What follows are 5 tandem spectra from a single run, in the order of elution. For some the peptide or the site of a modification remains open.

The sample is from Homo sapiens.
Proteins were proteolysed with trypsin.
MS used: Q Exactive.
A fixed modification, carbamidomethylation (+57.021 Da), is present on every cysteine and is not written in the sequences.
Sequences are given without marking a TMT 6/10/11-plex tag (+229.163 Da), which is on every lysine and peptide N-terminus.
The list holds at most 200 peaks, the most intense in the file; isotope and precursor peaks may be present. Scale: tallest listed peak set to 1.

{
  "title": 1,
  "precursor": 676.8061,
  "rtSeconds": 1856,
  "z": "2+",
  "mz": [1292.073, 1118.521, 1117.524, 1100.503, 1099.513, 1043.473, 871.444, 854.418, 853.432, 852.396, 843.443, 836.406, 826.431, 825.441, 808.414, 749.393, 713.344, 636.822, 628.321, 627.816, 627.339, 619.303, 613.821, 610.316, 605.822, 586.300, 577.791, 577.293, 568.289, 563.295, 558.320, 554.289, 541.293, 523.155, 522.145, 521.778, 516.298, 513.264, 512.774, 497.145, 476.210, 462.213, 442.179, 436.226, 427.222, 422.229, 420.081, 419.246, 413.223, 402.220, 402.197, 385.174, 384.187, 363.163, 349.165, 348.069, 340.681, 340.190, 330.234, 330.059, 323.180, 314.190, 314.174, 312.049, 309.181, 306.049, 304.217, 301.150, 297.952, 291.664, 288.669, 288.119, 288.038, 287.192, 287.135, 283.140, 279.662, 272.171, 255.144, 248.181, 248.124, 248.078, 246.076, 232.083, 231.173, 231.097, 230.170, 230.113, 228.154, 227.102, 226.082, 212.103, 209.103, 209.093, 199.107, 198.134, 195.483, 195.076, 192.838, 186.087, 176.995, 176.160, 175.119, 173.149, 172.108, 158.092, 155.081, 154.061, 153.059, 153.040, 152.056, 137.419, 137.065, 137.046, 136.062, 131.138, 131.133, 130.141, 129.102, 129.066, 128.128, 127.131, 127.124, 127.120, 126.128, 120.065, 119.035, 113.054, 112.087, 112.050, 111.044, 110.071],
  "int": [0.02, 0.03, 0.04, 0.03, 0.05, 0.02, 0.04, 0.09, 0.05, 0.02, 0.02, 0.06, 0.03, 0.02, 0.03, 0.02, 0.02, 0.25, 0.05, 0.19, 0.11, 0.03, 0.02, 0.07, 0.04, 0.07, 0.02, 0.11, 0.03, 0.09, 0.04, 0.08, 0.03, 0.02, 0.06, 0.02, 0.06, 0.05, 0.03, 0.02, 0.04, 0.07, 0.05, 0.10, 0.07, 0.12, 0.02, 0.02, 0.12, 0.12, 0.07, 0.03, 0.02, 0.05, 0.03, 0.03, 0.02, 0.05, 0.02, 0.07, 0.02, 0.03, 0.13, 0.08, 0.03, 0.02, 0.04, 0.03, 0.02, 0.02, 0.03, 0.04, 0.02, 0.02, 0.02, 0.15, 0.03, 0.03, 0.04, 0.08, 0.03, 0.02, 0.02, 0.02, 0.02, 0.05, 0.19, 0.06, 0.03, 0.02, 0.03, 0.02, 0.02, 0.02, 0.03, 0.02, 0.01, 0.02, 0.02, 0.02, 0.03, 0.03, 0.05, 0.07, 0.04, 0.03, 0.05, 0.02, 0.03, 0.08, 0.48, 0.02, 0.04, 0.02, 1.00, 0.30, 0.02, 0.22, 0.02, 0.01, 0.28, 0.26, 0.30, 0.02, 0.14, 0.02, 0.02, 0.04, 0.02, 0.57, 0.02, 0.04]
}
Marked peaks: R-NH3 immonium at 112.087 | y(1) at 120.065 | reporter at 126.128 | reporter at 127.120 | reporter at 127.124 | reporter at 127.131 | reporter at 128.128 | reporter at 130.141 | reporter at 131.133 | reporter at 131.138 | y(2)-H2O at 230.113 | tag ion at 230.170 | y(2)-NH3 at 231.097 | tag ion M+1 at 231.173 | y(2) at 248.124 | y(3)-H2O at 287.135 | b(1) at 287.192 | y(3)-NH3 at 288.119 | y(4)-H2O at 384.187 | y(4)-NH3 at 385.174 | y(4) at 402.197 | b(2) at 402.220 | b(6)-H3PO4++ at 427.222 | b(6)++ at 476.210 | b(3)-NH3 at 541.293 | b(3) at 558.320 | b(9)-H3PO4++ at 568.289 | b(4)-H3PO4 at 627.339 | precursor-H3PO4++ at 627.816 | precursor-H3PO4++ M+1 at 628.321 | b(6)-H3PO4 at 853.432
Candidate sequences:
1. GDRS[+79.9663]PEPGQT (90%)
Precursor error: +0.3 ppm
Bonds covered: 6 of 9
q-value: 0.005
Measured neutral mass: 1351.598 Da
Stretches of unproven order: S4-E6, P7-G8

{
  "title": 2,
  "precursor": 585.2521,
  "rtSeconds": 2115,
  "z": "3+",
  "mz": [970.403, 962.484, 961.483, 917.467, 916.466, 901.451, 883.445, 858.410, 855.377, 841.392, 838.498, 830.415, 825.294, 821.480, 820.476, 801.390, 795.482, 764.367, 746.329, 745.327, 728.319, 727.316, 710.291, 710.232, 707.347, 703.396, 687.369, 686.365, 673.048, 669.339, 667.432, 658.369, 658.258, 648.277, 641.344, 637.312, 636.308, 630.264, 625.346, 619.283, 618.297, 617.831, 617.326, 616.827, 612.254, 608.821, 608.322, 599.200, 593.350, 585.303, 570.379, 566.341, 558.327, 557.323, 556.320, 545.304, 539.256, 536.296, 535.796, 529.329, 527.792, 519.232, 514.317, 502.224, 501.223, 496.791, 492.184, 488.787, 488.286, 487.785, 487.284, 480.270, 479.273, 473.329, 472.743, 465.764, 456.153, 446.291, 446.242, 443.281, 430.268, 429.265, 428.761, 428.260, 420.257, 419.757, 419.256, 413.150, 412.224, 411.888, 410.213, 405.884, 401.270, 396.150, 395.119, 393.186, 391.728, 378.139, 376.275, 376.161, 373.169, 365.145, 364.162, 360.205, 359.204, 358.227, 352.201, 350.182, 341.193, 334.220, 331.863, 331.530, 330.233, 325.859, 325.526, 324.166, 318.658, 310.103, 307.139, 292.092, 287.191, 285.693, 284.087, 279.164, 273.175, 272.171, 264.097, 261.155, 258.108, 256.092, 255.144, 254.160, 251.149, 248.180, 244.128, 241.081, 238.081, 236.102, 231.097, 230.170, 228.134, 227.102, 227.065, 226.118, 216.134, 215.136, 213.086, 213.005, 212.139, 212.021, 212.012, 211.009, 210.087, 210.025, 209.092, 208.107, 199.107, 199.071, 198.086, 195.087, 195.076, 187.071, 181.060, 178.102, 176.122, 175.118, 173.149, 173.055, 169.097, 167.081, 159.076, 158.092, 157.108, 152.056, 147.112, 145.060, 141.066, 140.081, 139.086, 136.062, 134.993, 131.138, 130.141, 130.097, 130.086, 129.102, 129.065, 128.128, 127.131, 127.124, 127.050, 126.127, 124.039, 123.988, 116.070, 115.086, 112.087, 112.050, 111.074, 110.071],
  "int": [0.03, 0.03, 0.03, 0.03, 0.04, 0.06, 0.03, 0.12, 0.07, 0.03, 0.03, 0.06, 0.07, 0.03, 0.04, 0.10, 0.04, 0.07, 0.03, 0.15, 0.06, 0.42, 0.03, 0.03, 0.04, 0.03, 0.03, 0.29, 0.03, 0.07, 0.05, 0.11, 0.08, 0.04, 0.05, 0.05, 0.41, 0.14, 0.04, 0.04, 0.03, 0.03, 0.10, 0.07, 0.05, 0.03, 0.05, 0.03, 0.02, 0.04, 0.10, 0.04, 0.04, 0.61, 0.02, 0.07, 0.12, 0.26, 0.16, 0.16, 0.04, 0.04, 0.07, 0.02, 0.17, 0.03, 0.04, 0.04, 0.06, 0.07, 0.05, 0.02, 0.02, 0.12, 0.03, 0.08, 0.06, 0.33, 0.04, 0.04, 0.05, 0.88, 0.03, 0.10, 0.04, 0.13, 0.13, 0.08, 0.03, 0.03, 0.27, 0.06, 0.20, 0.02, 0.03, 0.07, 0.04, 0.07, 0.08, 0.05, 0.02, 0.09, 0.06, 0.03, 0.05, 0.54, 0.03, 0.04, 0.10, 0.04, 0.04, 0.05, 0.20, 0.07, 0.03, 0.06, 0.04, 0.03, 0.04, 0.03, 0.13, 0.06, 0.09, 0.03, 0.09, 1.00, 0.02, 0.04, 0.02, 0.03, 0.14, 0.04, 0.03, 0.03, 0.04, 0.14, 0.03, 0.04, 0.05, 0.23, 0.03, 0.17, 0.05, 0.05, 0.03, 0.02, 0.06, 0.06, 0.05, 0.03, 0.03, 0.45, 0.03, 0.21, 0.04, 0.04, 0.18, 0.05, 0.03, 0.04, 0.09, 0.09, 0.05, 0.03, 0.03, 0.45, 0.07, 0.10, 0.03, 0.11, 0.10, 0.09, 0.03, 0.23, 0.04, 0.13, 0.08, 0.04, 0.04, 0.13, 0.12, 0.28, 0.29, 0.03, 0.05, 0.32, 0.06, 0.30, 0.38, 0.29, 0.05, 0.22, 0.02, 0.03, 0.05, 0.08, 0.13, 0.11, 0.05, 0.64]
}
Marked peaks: R-NH3 immonium at 112.087 | reporter at 126.127 | reporter at 127.124 | reporter at 127.131 | reporter at 128.128 | internal-GA at 129.065 | reporter at 130.141 | reporter at 131.138 | internal-N[+0.9840]G-CO at 145.060 | y(1)-H2O at 157.108 | y(1)-NH3 at 158.092 | internal-AP at 169.097 | internal-N[+0.9840]G at 173.055 | y(1) at 175.118 | y(1) M+1 at 176.122 | internal-PE-CO at 199.107 | internal-PE-H2O at 209.092 | internal-GAP at 226.118 | internal-PE at 227.102 | tag ion at 230.170 | y(2)-H2O at 254.160 | y(2)-NH3 at 255.144 | internal-QE at 258.108 | y(2) at 272.171 | y(2) M+1 at 273.175 | b(1) at 287.191 | a(2) at 330.233 | y(3)-H3PO4 at 341.193 | b(2) at 358.227 | y(6)-H3PO4++ at 364.162 | a(3) at 401.270 | y(6)++ at 413.150 | b(3) at 429.265 | b(3) M+1 at 430.268 | y(4)-H3PO4 at 501.223 | y(4)-H3PO4 M+1 at 502.224 | a(4) at 529.329 | b(4) at 557.323 | b(4) M+1 at 558.327 | y(4) at 599.200 | y(5)-H3PO4 at 630.264 | a(5) at 658.369 | b(5)-NH3 at 669.339 | b(5) at 686.365 | b(5) M+1 at 687.369 | y(5)-H2O at 710.232 | y(6)-H3PO4 at 727.316 | y(6)-H3PO4 M+1 at 728.319 | b(6) at 801.390 | y(6) at 825.294 | a(7) at 830.415 | b(7)-NH3 at 841.392 | y(8)-H3PO4 at 855.377 | b(7) at 858.410 | y(9)-H3PO4 at 970.403
Candidate sequences:
1. GAAQEN[+0.9840]GAPECS[+79.9663]PR (90%)
Precursor error: +0.2 ppm
Bonds covered: 11 of 13
Measured neutral mass: 1752.734 Da
Stretches of unproven order: P9-E10, C11-S12

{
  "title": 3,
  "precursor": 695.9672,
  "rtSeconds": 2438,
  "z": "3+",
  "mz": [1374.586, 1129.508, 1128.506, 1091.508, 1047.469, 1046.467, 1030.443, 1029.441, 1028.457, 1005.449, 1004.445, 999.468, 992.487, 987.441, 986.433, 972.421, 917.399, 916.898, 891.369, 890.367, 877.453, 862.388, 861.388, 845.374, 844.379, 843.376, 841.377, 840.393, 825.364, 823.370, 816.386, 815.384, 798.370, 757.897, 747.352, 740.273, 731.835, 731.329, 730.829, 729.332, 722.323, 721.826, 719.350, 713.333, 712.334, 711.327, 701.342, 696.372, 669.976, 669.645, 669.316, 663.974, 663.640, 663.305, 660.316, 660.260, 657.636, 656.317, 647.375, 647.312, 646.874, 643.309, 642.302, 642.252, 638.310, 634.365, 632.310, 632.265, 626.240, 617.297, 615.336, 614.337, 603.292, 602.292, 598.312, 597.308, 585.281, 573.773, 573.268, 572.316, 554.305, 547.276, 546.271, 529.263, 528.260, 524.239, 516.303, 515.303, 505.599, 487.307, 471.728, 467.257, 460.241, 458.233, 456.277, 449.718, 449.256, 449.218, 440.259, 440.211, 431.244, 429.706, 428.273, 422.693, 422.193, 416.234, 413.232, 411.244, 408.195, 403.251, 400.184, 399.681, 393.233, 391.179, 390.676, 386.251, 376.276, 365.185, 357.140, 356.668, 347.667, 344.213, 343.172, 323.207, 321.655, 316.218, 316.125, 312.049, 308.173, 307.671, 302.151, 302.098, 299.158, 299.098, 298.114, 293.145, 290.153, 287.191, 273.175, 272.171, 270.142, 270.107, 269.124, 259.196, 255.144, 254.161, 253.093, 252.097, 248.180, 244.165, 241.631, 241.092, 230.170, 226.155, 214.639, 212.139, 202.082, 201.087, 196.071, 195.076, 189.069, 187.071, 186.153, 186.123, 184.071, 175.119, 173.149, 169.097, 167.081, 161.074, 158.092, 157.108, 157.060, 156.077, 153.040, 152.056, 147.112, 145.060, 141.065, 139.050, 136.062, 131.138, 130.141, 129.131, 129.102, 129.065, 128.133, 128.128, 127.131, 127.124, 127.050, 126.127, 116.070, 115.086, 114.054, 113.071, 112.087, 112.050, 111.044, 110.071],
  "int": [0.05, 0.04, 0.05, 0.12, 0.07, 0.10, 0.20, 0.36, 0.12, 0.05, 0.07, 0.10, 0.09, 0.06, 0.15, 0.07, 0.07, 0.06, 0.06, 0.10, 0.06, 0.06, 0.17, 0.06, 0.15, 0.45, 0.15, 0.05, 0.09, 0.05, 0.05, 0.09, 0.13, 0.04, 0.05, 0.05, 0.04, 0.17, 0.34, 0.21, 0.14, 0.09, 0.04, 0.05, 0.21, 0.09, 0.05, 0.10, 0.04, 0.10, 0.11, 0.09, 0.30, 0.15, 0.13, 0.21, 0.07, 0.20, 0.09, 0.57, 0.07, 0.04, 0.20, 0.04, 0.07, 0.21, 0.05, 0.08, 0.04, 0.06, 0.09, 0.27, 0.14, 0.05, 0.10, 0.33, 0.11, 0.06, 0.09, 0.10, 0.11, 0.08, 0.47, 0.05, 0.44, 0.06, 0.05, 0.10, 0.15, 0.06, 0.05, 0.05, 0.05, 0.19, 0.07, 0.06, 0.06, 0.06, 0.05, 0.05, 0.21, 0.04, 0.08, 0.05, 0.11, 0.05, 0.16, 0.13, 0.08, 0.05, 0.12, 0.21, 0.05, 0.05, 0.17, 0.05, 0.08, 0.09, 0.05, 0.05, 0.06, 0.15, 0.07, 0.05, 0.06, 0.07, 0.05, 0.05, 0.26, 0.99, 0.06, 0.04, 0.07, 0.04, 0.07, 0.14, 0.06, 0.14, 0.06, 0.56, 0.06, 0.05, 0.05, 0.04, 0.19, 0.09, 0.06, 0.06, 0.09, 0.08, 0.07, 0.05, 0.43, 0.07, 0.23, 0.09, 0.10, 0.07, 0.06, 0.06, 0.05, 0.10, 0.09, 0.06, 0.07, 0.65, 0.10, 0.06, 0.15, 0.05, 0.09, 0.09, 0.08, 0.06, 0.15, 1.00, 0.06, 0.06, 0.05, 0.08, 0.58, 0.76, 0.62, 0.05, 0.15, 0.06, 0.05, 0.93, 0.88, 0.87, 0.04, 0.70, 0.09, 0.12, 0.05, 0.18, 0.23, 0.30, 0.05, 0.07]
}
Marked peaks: R-NH3 immonium at 112.087 | reporter at 126.127 | internal-GS-H2O at 127.050 | reporter at 127.124 | reporter at 127.131 | reporter at 128.128 | reporter at 128.133 | reporter at 129.131 | reporter at 130.141 | reporter at 131.138 | internal-GS at 145.060 | y(1)-H2O at 157.108 | y(1)-NH3 at 158.092 | internal-GM-CO at 161.074 | y(1) at 175.119 | internal-SN-H2O at 184.071 | internal-GE at 187.071 | internal-GM at 189.069 | internal-SN at 202.082 | y(3)++ at 214.639 | tag ion at 230.170 | y(2)-H2O at 254.161 | y(2)-NH3 at 255.144 | a(1) at 259.196 | y(2) at 272.171 | y(2) M+1 at 273.175 | b(1) at 287.191 | y(5)-NH3++ at 299.158 | internal-EDG at 302.098 | y(5)++ at 307.671 | y(5)++ M+1 at 308.173 | internal-GGSN at 316.125 | a(2) at 316.218 | internal-GER at 343.172 | b(2) at 344.213 | y(6)-NH3++ at 356.668 | y(6)++ at 365.185 | y(3)-NH3 at 411.244 | b(3)-H3PO4 at 413.232 | y(3) at 428.273 | y(7)++ at 429.706 | b(4)-H3PO4 at 528.260 | b(4)-H3PO4 M+1 at 529.263 | y(10)++ at 573.268 | y(10)++ M+1 at 573.773 | b(5)-H3PO4 at 585.281 | y(5)-NH3 at 597.308 | y(5)-NH3 M+1 at 598.312 | y(5) at 614.337 | y(5) M+1 at 615.336 | b(4) at 626.240 | b(6)-H3PO4 at 642.302 | b(6)-H3PO4 M+1 at 643.309 | precursor-H3PO4+++ at 663.305 | precursor-H3PO4+++ M+1 at 663.640 | precursor-H3PO4+++ M+2 at 663.974 | y(6)-NH3 at 712.334 | y(6)-NH3 M+1 at 713.333 | y(14)-H2O++ at 721.826 | y(14)-NH3++ at 722.323 | b(7)-H3PO4 at 729.332 | y(14)++ at 730.829 | y(14)++ M+1 at 731.329 | y(14)++ M+2 at 731.835 | b(6) at 740.273 | y(7)-H2O at 840.393 | y(7)-NH3 at 841.377 | b(8)-H3PO4 at 843.376 | b(8)-H3PO4 M+1 at 844.379 | y(8)-NH3 at 972.421 | b(10)-H3PO4 at 999.468 | y(9)-H2O at 1028.457 | y(9)-NH3 at 1029.441 | y(9)-NH3 M+1 at 1030.443 | y(9) at 1046.467 | y(9) M+1 at 1047.469 | y(10)-NH3 at 1128.506 | y(10)-NH3 M+1 at 1129.508 | b(13)-H3PO4 at 1374.586
Candidate sequences:
1. GGS[+79.9663]N[+0.9840]GGSNVGMEDGERPR (90%)
Precursor error: +0.6 ppm
Bonds covered: 12 of 17
Measured neutral mass: 2084.880 Da
Stretches of unproven order: S3-N4, S7-N8, G10-M11, G14-E15

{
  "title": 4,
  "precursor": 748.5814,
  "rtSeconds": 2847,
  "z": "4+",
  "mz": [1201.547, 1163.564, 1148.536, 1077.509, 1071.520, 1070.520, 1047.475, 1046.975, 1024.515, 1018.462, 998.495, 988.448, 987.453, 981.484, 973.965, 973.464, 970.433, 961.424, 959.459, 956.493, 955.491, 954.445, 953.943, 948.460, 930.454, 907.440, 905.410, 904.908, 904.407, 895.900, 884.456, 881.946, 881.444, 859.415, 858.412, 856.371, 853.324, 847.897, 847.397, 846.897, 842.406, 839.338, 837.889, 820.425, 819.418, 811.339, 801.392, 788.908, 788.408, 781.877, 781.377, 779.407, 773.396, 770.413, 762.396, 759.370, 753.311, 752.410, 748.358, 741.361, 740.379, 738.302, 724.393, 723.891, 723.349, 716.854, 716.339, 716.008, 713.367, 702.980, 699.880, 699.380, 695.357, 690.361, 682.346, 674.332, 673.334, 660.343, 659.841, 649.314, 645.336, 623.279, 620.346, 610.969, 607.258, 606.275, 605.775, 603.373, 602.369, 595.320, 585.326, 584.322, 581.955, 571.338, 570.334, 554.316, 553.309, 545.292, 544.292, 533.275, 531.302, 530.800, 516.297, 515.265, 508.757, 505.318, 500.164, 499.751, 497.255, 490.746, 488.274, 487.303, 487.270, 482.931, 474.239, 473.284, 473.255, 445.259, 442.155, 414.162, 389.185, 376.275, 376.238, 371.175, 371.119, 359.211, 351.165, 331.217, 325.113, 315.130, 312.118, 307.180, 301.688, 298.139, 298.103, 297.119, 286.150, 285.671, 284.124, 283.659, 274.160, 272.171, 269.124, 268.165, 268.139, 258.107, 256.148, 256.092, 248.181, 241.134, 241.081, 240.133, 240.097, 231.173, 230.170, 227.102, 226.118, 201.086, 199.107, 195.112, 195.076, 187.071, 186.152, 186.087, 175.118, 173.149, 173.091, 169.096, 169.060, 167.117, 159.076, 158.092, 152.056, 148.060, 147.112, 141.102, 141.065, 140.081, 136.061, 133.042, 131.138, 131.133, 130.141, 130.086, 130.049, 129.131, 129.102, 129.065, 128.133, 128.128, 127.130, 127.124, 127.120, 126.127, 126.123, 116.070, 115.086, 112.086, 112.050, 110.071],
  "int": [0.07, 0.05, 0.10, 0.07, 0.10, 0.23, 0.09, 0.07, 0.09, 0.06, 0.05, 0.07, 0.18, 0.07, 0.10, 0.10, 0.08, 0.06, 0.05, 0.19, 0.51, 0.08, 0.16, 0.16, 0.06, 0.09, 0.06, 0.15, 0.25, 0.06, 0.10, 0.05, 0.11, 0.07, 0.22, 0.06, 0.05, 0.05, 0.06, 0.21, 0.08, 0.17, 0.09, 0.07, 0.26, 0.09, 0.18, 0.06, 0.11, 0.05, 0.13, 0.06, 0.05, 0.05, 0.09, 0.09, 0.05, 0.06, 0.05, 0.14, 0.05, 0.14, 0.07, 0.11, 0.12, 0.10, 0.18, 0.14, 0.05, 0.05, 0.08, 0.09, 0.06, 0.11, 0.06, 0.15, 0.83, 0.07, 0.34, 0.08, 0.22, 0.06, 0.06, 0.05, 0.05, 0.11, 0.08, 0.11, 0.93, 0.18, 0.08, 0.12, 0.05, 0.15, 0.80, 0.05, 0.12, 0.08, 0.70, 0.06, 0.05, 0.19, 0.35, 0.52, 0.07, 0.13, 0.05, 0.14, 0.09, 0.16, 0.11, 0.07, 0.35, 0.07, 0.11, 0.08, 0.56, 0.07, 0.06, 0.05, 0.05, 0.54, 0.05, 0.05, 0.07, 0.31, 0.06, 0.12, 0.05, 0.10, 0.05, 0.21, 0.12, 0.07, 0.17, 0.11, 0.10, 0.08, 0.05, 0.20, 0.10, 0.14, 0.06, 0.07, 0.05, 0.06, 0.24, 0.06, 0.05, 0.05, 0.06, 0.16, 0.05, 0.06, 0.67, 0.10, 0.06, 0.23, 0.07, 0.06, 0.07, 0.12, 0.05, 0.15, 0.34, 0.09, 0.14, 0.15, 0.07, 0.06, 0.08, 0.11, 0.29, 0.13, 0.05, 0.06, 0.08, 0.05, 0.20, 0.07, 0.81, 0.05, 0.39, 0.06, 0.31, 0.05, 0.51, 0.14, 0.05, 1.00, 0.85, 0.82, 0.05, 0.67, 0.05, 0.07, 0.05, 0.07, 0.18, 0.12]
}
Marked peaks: H immonium at 110.071 | R-NH3 immonium at 112.086 | reporter at 126.123 | reporter at 126.127 | reporter at 127.120 | reporter at 127.124 | reporter at 127.130 | reporter at 128.128 | reporter at 128.133 | reporter at 129.131 | reporter at 130.141 | reporter at 131.133 | reporter at 131.138 | y(1)-NH3 at 158.092 | y(1) at 175.118 | tag ion at 230.170 | tag ion M+1 at 231.173 | internal-PAV at 268.165 | y(5)++ at 285.671 | y(2)-NH3 at 286.150 | internal-NAE-H2O at 297.119 | internal-AEP at 298.139 | internal-NAE at 315.130 | a(1) at 331.217 | b(1) at 359.211 | a(2) at 445.259 | b(2) at 473.255 | y(4) at 473.284 | a(3) at 516.297 | b(3) at 544.292 | b(3) M+1 at 545.292 | y(5)-NH3 at 553.309 | y(5)-NH3 M+1 at 554.316 | y(5) at 570.334 | y(5) M+1 at 571.338 | a(4) at 645.336 | b(4) at 673.334 | b(4) M+1 at 674.332 | y(12)++ at 682.346 | y(6) at 699.380 | y(13)-H3PO4++ at 716.854 | y(7) at 770.413 | a(5) at 773.396 | y(14)-H3PO4++ at 781.377 | y(14)-H3PO4++ M+1 at 781.877 | b(5) at 801.392 | y(15)-H3PO4++ at 846.897 | y(15)-H3PO4++ M+1 at 847.397 | y(15)-H3PO4++ M+2 at 847.897 | b(6) at 858.412 | b(6) M+1 at 859.415 | y(8) at 884.456 | y(16)-H3PO4++ at 904.407 | y(16)-H3PO4++ M+1 at 904.908 | y(16)-H3PO4++ M+2 at 905.410 | y(17)-H3PO4++ at 953.943 | y(17)-H3PO4++ M+1 at 954.445 | y(9) at 955.491 | y(9) M+1 at 956.493 | a(7) at 959.459 | b(7)-NH3 at 970.433 | b(7) at 987.453 | y(18)-H3PO4++ at 1018.462 | y(19)-H3PO4++ at 1046.975 | y(19)-H3PO4++ M+1 at 1047.475 | y(10) at 1070.520 | y(10) M+1 at 1071.520 | b(9) at 1201.547
Candidate sequences:
1. ENAEQGEVDMES[+79.9663]HRN[+0.9840]ANAEPAVQR (90%)
Precursor error: -2.1 ppm
Bonds covered: 17 of 23
Measured neutral mass: 2990.296 Da
Stretches of unproven order: V8-D9, M10-S12, H13-R14, A21-Q23

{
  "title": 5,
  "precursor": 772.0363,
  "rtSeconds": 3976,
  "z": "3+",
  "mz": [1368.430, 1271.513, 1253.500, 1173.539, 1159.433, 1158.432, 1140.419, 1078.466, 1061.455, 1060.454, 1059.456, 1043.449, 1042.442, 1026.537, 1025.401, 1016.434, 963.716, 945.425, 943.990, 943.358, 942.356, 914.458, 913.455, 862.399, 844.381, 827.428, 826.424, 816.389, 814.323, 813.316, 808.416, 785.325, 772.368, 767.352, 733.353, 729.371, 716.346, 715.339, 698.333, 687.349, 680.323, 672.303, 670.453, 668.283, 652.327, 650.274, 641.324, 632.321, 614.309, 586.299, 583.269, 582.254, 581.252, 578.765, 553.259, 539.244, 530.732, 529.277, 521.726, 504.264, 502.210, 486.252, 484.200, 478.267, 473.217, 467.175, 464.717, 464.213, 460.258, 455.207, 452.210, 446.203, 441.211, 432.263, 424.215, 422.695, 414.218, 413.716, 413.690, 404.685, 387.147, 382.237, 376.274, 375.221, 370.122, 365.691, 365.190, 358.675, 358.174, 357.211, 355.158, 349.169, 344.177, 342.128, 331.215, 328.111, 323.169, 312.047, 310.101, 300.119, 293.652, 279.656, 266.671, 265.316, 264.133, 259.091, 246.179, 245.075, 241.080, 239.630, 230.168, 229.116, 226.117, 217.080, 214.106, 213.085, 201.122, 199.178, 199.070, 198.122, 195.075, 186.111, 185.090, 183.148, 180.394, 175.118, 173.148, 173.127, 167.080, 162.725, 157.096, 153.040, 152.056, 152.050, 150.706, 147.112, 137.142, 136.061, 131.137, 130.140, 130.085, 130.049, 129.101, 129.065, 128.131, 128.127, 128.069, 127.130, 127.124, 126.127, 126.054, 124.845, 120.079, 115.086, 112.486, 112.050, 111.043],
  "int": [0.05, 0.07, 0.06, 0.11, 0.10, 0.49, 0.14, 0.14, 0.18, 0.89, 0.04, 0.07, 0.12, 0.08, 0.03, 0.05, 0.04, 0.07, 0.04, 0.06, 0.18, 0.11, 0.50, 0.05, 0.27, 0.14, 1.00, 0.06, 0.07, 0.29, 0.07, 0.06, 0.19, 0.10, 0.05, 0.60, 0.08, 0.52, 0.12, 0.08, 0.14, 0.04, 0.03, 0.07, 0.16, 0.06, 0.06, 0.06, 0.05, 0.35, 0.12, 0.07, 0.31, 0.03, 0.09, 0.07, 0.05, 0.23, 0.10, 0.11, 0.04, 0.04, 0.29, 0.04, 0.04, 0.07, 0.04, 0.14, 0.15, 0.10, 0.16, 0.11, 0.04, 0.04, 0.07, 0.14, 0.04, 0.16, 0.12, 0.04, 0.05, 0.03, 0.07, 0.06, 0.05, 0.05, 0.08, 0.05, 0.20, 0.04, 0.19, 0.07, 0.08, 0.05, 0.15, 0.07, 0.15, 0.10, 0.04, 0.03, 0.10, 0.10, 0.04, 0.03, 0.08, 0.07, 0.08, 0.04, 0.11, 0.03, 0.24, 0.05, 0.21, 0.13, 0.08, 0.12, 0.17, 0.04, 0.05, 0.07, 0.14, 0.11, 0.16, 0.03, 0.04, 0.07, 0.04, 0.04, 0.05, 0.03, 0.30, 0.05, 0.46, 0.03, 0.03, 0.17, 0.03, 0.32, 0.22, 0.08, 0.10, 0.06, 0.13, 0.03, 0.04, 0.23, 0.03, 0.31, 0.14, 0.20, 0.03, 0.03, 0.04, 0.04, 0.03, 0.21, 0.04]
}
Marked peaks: nothing assigned
Candidate sequences: no confident match
Measured neutral mass: 2313.087 Da